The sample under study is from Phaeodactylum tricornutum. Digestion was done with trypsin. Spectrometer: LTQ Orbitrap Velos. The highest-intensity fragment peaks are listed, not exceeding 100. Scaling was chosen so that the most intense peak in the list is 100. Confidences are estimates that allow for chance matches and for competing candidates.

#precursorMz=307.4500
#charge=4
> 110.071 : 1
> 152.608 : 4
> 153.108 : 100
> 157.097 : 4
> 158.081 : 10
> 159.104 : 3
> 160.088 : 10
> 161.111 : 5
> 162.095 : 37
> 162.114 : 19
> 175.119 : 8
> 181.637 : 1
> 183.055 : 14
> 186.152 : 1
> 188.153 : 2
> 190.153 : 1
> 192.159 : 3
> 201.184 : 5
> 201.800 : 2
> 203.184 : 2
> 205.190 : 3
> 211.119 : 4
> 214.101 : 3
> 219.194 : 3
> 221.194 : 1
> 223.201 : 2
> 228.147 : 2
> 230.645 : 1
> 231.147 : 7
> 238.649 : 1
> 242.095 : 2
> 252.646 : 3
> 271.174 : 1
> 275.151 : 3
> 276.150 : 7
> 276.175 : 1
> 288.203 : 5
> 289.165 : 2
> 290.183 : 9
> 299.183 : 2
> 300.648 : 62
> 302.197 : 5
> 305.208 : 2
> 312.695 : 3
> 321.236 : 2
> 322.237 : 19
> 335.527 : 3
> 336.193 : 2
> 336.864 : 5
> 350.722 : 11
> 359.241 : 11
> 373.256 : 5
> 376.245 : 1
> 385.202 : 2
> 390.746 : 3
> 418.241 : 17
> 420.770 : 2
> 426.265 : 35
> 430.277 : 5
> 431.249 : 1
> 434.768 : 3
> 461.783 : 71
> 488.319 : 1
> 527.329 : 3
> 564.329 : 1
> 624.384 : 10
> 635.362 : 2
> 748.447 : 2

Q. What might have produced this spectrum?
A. {"[iTRAQ8plex]-AARPPAALR": 0.90}

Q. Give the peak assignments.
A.
175.119 → y1
271.174 → y2-NH3
288.203 → y2
302.197 → b3++
312.695 → y6++
350.722 → b4++
359.241 → y3
376.245 → b1
390.746 → y7++
426.265 → y8++
430.277 → y4
434.768 → b6++
527.329 → y5
624.384 → y6

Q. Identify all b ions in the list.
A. b1, b3, b4 and b6.

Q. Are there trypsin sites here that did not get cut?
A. There are none.

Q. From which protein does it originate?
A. 50S ribosomal protein L17 (PTTT1_LOCUS13283, A0A8J9SSD4), residues 126 to 134.